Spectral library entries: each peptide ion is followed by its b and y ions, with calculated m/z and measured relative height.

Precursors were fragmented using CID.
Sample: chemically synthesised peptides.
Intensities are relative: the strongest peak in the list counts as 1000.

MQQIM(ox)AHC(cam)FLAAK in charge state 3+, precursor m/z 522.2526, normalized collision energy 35
260.11/140 b2, 289.19/10 y3, 388.16/40 b3
423.72/40 y7++, 428.69/10 b7++, 459.24/40 y8++
501.25/170 b4, 508.71/20 b8++, 532.75/70 y9++
549.34/10 y5, 589.30/310 y10++, 638.79/20 b10++
653.33/1000 y11++, 674.30/70 b11++, 709.37/130 y6
717.36/290 y12++, 846.43/10 y7

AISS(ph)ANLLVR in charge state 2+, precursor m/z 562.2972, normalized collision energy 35
175.12/220 y1, 185.13/230 b2, 272.16/90 b3
274.19/470 y2, 343.22/10 y6++, 387.27/700 y3
426.72/110 y7++, 439.16/80 b4, 470.24/970 y8++
500.36/340 y4, 510.20/60 b5, 526.78/190 y9++
614.40/560 y5, 624.24/130 b6, 685.44/150 y6
737.32/180 b7, 850.41/150 b8, 852.43/200 y7
939.47/1000 y8, 949.48/210 b9

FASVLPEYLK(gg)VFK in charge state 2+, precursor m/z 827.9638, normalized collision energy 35
294.18/10 y2, 306.14/10 b3, 393.25/20 y3
405.21/20 b4, 518.30/70 b5, 569.32/120 y8++
625.86/60 y9++, 635.39/30 y4, 718.91/60 y11++
748.47/20 y5, 911.53/30 y6, 1040.58/20 y7
1137.63/1000 y8, 1250.71/150 y9, 1262.68/10 b10
1361.75/20 b11, 1508.81/10 b12

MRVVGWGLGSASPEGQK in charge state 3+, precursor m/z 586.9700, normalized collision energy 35
243.65/30 b4++, 272.16/10 b5++, 279.65/80 y5++
323.16/40 y6++, 332.19/80 y3, 358.68/20 y7++
365.20/50 b6++, 387.22/40 b3, 393.71/120 b7++
402.20/60 y8++, 430.71/210 y9++, 450.25/470 b8++
461.24/20 y4, 478.76/290 b9++, 486.29/70 b4
487.25/100 y10++, 515.76/120 y11++, 522.28/300 b10++
543.31/50 b5, 557.79/480 b11++, 558.29/1000 y5
601.31/310 b12++, 608.80/20 y12++, 637.31/40 y13++
645.32/830 y6, 686.85/20 y14++, 714.36/80 b14++
716.36/550 y7, 729.39/140 b6, 736.38/10 y15++
742.87/30 b15++, 786.41/220 b7, 803.39/170 y8
806.90/190 b16++, 814.43/10 y16++, 860.41/330 y9
899.49/240 b8, 956.51/80 b9, 1030.52/20 y11
1043.55/30 b10

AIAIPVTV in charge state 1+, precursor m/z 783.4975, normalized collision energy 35
256.17/20 b3, 369.25/60 b4, 415.26/1000 y4
528.34/70 y5, 565.37/110 b6, 599.38/50 y6
666.42/170 b7

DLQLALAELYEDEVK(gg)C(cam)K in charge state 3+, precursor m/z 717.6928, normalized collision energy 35
229.12/90 b2, 307.14/30 y2, 324.68/10 y4++
357.18/220 b3, 389.20/10 y5++, 446.71/30 y6++
470.26/170 b4, 511.23/30 y7++, 541.30/210 b5
549.28/110 y3, 592.77/140 y8++, 648.35/50 y4
649.31/100 y9++, 654.38/210 b6, 725.42/30 b7
749.35/860 y11++, 777.39/40 y5, 805.89/620 y12++
841.41/920 y13++, 854.46/30 b8, 892.42/50 y6
897.95/1000 y14++, 922.97/10 b15++, 961.98/700 y15++
967.55/40 b9, 1002.98/10 b16++, 1021.46/30 y7
1130.61/10 b10, 1184.53/30 y8

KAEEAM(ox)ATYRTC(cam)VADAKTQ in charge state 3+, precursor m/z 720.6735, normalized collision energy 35
248.12/116 y2, 329.18/21 b3, 376.22/32 y3
447.26/253 y4, 458.22/21 b4, 529.26/32 b5
562.28/32 y5, 575.29/32 y10++, 584.28/42 b10++
633.32/53 y6, 634.80/32 b11++, 656.82/105 y11++
676.30/21 b6, 707.34/42 y12++, 732.39/42 y7
742.86/74 y13++, 747.33/21 b7, 764.35/95 b13++
799.87/95 b14++, 816.38/84 y14++, 848.38/105 b8
851.90/147 y15++, 857.38/1000 b15++, 892.90/400 b16++
916.42/158 y16++, 956.95/916 b17++, 980.94/232 y17++
993.47/21 y9, 1007.47/200 b18++, 1011.45/11 b9
1016.46/411 y18++, 1167.55/32 b10, 1312.63/21 y11

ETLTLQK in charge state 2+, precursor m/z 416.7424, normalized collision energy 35
147.11/197 y1, 231.10/45 b2, 275.17/455 y2
301.70/197 y5++, 388.26/849 y3, 489.30/1000 y4
602.39/212 y5, 686.37/15 b6

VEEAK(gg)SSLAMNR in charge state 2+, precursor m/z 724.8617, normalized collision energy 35
229.12/60 b2, 289.16/150 y2, 358.16/70 b3
420.20/290 y3, 429.20/70 b4, 491.24/550 y4
510.77/70 y8++, 546.28/110 y9++, 580.78/40 b10++
604.32/220 y5, 610.81/290 y10++, 637.81/10 b11++
671.34/440 b5, 675.33/90 y11++, 691.36/370 y6
758.37/130 b6, 778.39/1000 y7, 845.40/150 b7
958.48/240 b8, 1020.53/280 y8, 1029.52/190 b9
1091.56/150 y9, 1160.56/180 b10, 1220.61/100 y10
1274.60/50 b11

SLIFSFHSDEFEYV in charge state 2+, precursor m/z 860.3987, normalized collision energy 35
281.15/100 y2, 314.21/20 b3, 410.19/20 y3
460.24/40 b8++, 461.28/30 b4, 548.31/10 b5
557.26/60 y4, 582.27/10 b10++, 586.75/10 y9++
630.26/160 y10++, 655.81/30 b11++, 686.30/30 y5
695.38/30 b6, 703.80/20 y11++, 720.33/340 b12++
760.34/70 y12++, 801.86/1000 b13++, 816.88/50 y13++
832.44/100 b7, 888.36/10 y7, 1025.42/20 y8
1034.49/20 b9, 1163.54/150 b10, 1172.49/10 y9
1259.52/40 y10, 1310.61/140 b11, 1406.59/40 y11
1439.65/420 b12